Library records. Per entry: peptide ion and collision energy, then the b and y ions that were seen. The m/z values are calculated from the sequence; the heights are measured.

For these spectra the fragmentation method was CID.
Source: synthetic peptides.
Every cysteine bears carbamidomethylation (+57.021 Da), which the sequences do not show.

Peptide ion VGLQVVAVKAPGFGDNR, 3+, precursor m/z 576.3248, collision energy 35
175.119: 3 y1
231.109: 9 y4(2+)
270.181: 70 b3
289.162: 197 y2
304.643: 4 y5(2+)
333.154: 5 y6(2+)
381.680: 573 y7(2+)
398.240: 259 b4
404.189: 15 y3
417.199: 159 y8(2+)
447.792: 20 b9(2+)
461.210: 85 y4
481.246: 468 y9(2+)
483.311: 260 b10(2+)
497.308: 375 b5
530.780: 395 y10(2+)
560.348: 27 b12(2+)
566.299: 406 y11(2+)
596.377: 149 b6
608.279: 57 y5
615.833: 920 y12(2+)
633.882: 10 b13(2+)
662.393: 12 b14(2+)
665.300: 1000 y6
665.367: 1000 y13(2+)
667.414: 118 b7
719.906: 113 b15(2+)
729.397: 567 y14(2+)
762.353: 393 y7
766.482: 210 b8
785.939: 168 y15(2+)
814.449: 472 y16(2+)
833.390: 100 y8
894.577: 35 b9
961.485: 11 y9
965.614: 229 b10
1060.553: 1 y10
1119.688: 4 b12

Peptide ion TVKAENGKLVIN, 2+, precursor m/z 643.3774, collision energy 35
201.123: 20 b2
246.145: 30 y2
322.174: 1 b6(2+)
322.211: 1 y6(2+)
329.218: 15 b3
345.213: 8 y3
379.232: 4 y7(2+)
400.255: 35 b4
458.297: 10 y4
471.274: 24 b9(2+)
479.272: 16 y9(2+)
520.809: 169 b10(2+)
529.298: 70 b5
543.319: 271 y10(2+)
577.351: 1000 b11(2+)
586.392: 51 y5
592.854: 29 y11(2+)
700.362: 8 b7
757.457: 34 y7
828.457: 24 b8
886.499: 34 y8
941.541: 43 b9
957.536: 96 y9
1040.610: 122 b10
1085.631: 20 y10
1153.694: 70 b11
1184.700: 1 y11

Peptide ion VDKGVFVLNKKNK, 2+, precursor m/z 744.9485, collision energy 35
215.103: 2 b2
261.156: 69 y2
343.198: 34 b3
373.216: 6 b7(2+)
389.251: 76 y3
400.219: 40 b4
422.274: 3 y7(2+)
495.808: 14 y8(2+)
499.287: 150 b5
517.346: 53 y4
545.343: 7 y9(2+)
550.827: 6 b10(2+)
573.853: 155 y10(2+)
614.874: 109 b11(2+)
631.389: 110 y5
637.901: 1000 y11(2+)
646.356: 94 b6
671.896: 317 b12(2+)
695.414: 73 y12(2+)
843.541: 113 y7
858.508: 79 b8
972.551: 79 b9
990.609: 349 y8
1089.678: 50 y9
1100.646: 107 b10
1146.699: 177 y10
1228.741: 134 b11
1274.794: 4 y11
1342.784: 17 b12

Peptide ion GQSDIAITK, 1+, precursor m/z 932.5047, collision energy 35
273.119: 15 b3
361.245: 359 y3
388.146: 154 b4
432.282: 744 y4
501.230: 297 b5
545.366: 1000 y5
572.267: 689 b6
660.393: 181 y6
685.352: 861 b7
747.425: 435 y7
786.399: 561 b8
875.483: 8 y8

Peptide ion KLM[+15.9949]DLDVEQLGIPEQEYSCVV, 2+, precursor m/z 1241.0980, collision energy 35
377.185: 1 y3
389.222: 1 b3
464.217: 2 y4
504.249: 4 b4
601.310: 2 b10(2+)
617.333: 9 b5
627.281: 7 y5
686.363: 2 b12(2+)
732.360: 16 b6
756.323: 8 y6
799.411: 2 b14(2+)
831.428: 30 b7
863.440: 2 b15(2+)
884.382: 27 y7
927.961: 3 b16(2+)
960.471: 43 b8
1009.493: 7 b17(2+)
1013.424: 4 y8
1053.009: 7 b18(2+)
1088.529: 54 b9
1110.477: 949 y9
1133.024: 11 b19(2+)
1182.558: 77 b20(2+)
1201.613: 178 b10
1223.561: 48 y10
1258.635: 27 b11
1280.583: 94 y11
1371.719: 1000 b12
1393.667: 47 y12
1468.772: 6 b13
1521.725: 27 y13
1597.814: 25 b14
1650.768: 23 y14
1725.873: 13 b15
1749.836: 9 y15
1854.915: 16 b16
1864.863: 7 y16
1977.947: 2 y17

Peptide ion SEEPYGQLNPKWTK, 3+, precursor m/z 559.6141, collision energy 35
217.082: 137 b2
248.160: 2 y2
330.197: 4 y5(2+)
346.124: 86 b3
387.219: 11 y6(2+)
434.240: 5 y3
443.761: 20 y7(2+)
507.790: 7 y8(2+)
536.301: 48 y9(2+)
562.335: 1 y4
606.241: 3 b5
617.833: 41 y10(2+)
622.301: 8 b11(2+)
659.388: 9 y5
663.262: 5 b6
666.359: 1000 y11(2+)
715.341: 4 b12(2+)
730.880: 431 y12(2+)
765.865: 7 b13(2+)
773.430: 9 y6
791.321: 2 b7
795.402: 9 y13(2+)
886.515: 2 y7
904.405: 4 b8
1014.573: 1 y8
1018.448: 1 b9
1071.595: 1 y9
1243.595: 1 b11
1331.711: 1 y11

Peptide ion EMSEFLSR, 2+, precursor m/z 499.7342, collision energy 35
175.119: 184 y1
261.090: 487 b2
262.151: 955 y2
326.177: 119 y5(2+)
348.122: 112 b3
369.693: 232 y6(2+)
375.235: 631 y3
435.213: 156 y7(2+)
477.165: 740 b4
522.303: 948 y4
624.233: 95 b5
651.346: 139 y5
737.317: 195 b6
738.378: 1000 y6
824.349: 93 b7
869.419: 61 y7

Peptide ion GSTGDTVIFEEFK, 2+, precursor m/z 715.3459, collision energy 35
246.108: 5 b3
294.181: 98 y2
303.130: 11 b4
418.157: 50 b5
423.224: 111 y3
456.247: 46 y7(2+)
519.205: 87 b6
552.266: 320 y4
564.285: 39 y9(2+)
592.795: 7 y10(2+)
618.273: 223 b7
643.319: 318 y11(2+)
686.835: 51 y12(2+)
699.335: 658 y5
731.357: 147 b8
812.419: 1000 y6
878.425: 133 b9
911.487: 319 y7
1007.468: 91 b10
1012.535: 280 y8
1127.562: 127 y9
1136.511: 84 b11
1184.583: 177 y10
1283.579: 61 b12
1285.631: 25 y11
1372.663: 1 y12

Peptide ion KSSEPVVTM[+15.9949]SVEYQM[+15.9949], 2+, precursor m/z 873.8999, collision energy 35
294.112: 70 y2
303.166: 8 b3
364.203: 8 b7(2+)
432.209: 199 b4
457.175: 204 y3
488.244: 20 b9(2+)
529.262: 12 b5
581.295: 25 b11(2+)
586.218: 131 y4
628.330: 379 b6
645.816: 35 b12(2+)
685.286: 63 y5
727.348: 1000 b13(2+)
727.398: 1000 b7
772.318: 184 y6
791.377: 551 b14(2+)
828.446: 191 b8